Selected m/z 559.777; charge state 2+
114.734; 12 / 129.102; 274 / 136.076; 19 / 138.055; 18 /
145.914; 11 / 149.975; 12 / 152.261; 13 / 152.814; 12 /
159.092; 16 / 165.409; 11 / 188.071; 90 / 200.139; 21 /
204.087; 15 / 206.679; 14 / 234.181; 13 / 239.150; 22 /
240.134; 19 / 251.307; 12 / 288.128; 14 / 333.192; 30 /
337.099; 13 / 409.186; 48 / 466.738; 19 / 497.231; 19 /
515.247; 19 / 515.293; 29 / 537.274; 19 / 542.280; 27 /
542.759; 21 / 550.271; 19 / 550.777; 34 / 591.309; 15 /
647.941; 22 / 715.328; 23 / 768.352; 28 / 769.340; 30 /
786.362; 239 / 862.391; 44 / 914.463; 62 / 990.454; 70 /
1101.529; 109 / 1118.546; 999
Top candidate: KQEEEAAKW (99%)
PTMs: none; Theoretical neutral mass: 1117.5404 Da; Intensity explained: 65%; Cleavages seen: 6 of 8; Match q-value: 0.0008; Taxon: Homo sapiens
Annotation: W immonium at 159.092 | b(2)-H2O at 239.150 | b(2)-NH3 at 240.134 | y(2) at 333.192 | b(4)-H2O at 497.231 | b(4) at 515.247 | prec-H2O^2 at 550.777 | b(6) at 715.328 | b(7)-H2O at 768.352 | b(7)-NH3 at 769.340 | b(7) at 786.362 | y(7) at 862.391 | b(8) at 914.463 | y(8) at 990.454 | prec at 1118.546

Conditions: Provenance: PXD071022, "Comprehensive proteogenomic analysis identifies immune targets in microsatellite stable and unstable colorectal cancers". Species: Homo sapiens. Recorded for this sample: material: primary tumor tissue (colon); clinical group: mucinous adenocarcinoma; extract: HLA class I peptides (W6/32 immunoprecipitation). No protease digestion was performed before the peptides were measured. Analysis was carried out on Orbitrap Ascend.